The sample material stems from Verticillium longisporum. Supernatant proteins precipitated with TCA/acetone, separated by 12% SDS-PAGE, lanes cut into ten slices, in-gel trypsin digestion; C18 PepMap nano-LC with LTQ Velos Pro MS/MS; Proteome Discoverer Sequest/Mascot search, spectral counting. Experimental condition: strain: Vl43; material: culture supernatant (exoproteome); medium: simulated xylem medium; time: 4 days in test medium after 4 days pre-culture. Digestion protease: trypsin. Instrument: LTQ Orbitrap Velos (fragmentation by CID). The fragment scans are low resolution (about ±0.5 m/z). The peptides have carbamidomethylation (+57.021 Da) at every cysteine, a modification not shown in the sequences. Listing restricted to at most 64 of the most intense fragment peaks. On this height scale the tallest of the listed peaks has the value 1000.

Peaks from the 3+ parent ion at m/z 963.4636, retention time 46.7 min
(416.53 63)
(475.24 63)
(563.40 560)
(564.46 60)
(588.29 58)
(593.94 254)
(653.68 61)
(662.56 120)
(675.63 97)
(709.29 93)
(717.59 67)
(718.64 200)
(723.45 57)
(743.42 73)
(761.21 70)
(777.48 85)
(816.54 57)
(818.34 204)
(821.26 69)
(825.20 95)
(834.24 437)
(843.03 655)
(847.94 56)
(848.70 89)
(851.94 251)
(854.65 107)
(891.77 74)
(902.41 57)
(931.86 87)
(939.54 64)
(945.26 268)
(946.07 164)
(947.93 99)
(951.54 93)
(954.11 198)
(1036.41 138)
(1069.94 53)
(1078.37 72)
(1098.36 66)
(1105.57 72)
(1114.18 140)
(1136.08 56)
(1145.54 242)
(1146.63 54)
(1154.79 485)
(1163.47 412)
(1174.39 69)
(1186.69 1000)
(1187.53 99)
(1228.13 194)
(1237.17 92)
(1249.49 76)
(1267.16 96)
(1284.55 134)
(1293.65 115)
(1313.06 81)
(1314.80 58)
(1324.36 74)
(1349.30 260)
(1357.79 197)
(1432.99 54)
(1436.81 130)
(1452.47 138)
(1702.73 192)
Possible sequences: {"RTDGTSTVYDNNGASYPIQDAVFLQR": "almost certain, 99%"}
Modified residues: none
Elemental formula: C124H190N36O44
Bond coverage: 10 of 25
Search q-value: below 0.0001
Neutral mass: 2887.369 Da
Order taken from the database: R1-S6, T7-V8, Y9-A14, P17-Q19, D20-A21, Q25-R26
Fragment annotation:
y4	563.40
y4 M+1	564.46
y10++	593.94
y5	662.56
y11++	675.63
b8	818.34
b16-H2O++	843.03
y7	848.70
b16++	851.94
b18-H2O++	947.93
y18++	1036.41
b21++	1114.18
y20++	1136.08
b22-H2O++	1154.79
b22++	1163.47
y10	1186.69
y10 M+1	1187.53
b23-H2O++	1228.13
b23++	1237.17
b24-H2O++	1284.55
b24++	1293.65
b25++ or y25-H2O++	1357.79
y12	1436.81
b14	1452.47
b16	1702.73